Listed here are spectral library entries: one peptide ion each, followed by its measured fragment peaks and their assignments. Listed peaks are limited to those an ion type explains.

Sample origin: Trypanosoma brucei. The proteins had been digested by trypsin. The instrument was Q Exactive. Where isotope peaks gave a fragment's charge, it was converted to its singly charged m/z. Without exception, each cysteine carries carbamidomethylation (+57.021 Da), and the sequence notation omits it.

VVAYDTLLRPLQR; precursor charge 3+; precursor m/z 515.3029
136.076|4 imm(Y)
171.149|24 a2
175.119|8 y1
199.144|8 b2
207.113|3 internal AY-CO
235.107|1 internal AY
513.316|14 y4
652.384|2 y5-NH3
765.474|4 y6-NH3
996.633|20 y8
1094.634|2 y9-NH3
1111.661|6 y9
1274.724|15 y10
1327.754|1 y11-H2O
1345.760|100 y11
1444.829|20 y12
Chance of being right: 95%